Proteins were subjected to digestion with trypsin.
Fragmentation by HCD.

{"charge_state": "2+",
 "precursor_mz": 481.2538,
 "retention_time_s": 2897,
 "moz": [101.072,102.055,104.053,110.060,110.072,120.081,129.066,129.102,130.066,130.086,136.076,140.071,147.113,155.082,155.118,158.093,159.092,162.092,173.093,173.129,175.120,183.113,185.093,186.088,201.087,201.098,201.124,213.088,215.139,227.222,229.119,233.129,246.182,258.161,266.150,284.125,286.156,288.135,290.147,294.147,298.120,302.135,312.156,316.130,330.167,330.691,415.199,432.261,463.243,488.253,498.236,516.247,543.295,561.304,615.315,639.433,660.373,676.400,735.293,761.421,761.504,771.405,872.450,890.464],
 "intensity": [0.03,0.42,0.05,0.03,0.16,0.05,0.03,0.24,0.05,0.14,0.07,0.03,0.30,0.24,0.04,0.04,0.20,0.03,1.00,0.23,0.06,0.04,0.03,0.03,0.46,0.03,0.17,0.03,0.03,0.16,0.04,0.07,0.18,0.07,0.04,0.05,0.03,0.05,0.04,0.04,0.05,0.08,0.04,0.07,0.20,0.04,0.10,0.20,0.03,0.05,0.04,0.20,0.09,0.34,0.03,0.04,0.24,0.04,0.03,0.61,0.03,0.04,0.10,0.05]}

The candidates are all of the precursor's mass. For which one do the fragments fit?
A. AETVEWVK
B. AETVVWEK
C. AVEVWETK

Candidate A.

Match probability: 0.99
Annotated peaks: 102.055 = E immonium, 129.102 = y1-18, 130.086 = y1-17, 147.113 = y1, 159.092 = W immonium, 173.093 = a2, 173.129 = TV-28 internal, 183.113 = TV-18 internal, 201.087 = b2, 201.124 = TV internal, 229.119 = VE internal, 246.182 = y2, 258.161 = WV-28 internal, 284.125 = b3-18, 286.156 = WV internal, 288.135 = EW-28 internal, 298.120 = EW-18 internal, 302.135 = b3, 312.156 = ETV-18 internal, 316.130 = EW internal, 330.167 = ETV internal, 330.691 = y5^2+, 415.199 = VEW internal, 432.261 = y3, 516.247 = TVEW internal, 543.295 = y4-18, 561.304 = y4, 660.373 = y5, 761.421 = y6, 872.450 = y7-18, 890.464 = y7